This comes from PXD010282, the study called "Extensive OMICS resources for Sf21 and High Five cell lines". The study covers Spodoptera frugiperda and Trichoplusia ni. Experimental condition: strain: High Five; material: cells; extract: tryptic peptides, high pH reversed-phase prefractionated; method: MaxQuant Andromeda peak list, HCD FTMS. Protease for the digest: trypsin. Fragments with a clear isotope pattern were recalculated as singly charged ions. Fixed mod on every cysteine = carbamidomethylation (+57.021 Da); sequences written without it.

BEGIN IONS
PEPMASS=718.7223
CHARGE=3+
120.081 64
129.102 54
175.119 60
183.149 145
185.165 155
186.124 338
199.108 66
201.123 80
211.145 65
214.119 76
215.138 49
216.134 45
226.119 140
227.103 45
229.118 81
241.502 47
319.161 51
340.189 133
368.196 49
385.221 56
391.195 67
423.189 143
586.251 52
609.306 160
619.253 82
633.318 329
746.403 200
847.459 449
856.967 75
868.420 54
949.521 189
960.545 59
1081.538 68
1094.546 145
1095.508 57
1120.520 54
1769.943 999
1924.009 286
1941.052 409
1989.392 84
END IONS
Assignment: [Carbamyl]-NVKGPVRDGDILTLLESER
Probability: 0.80
Other candidates: NVK[Carbamyl]GPVRDGDILTLLESER 0.05
Same sequence; the site is what is uncertain.
Measured neutral mass: 2153.145 Da
Assignments under the best match:
175.119	y1
186.124	KG internal
201.123	DI-CO internal
215.138	LT internal
229.118	DI internal
368.196	b3-NH3
385.221	b3
391.195	y3
633.318	y5
746.403	y6
847.459	y7
856.967	y15^2
949.521	y17^2
960.545	y8
1081.538	b10
1769.943	y16